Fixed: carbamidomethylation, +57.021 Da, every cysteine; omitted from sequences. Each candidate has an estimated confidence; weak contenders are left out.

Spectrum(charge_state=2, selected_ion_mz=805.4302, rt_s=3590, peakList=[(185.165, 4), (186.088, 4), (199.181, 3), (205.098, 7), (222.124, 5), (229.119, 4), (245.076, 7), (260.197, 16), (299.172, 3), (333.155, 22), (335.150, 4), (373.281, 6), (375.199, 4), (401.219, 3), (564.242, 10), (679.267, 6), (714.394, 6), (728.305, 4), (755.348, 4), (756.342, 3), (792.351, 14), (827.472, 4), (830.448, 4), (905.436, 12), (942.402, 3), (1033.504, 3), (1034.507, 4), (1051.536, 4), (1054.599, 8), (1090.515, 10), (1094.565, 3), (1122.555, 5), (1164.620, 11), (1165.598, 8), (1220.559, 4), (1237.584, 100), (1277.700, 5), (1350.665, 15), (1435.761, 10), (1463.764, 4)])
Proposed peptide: FGQILDRYEDILK - confident
Molecular formula: C74H116N18O22; Error: -3.3 ppm; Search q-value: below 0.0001; Taxon: Leishmania mexicana; Order not shown by the fragments: F1-G2, D6-R7, Y8-E9
Assignments:
260.197	y2
373.281	y3
1051.536	y8
1164.620	y9
1277.700	y10
205.098	b2
333.155	b3
830.448	b7
1122.555	b9
1237.584	b10
1350.665	b11
1463.764	b12
1034.507	y8-NH3
1220.559	b10-NH3
1094.565	a9
1435.761	a12
186.088	internal-GQ
229.119	internal-LD
245.076	internal-ED
299.172	internal-GQI
564.242	internal-DRYE

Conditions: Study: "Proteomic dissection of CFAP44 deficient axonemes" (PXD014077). In terms of species, the sample is from Leishmania mexicana MHOM/GT/2001/U1103. Recorded for this sample: strain: MHOM/GT/2001/U1103 Cas9 T7; material: flagellar skeletons (axonemes) of promastigotes; genotype: parental (Cas9 T7); extract: detergent- and salt-insoluble flagellar skeleton fraction. The protease here was trypsin. Spectra were recorded on Q Exactive using HCD fragmentation.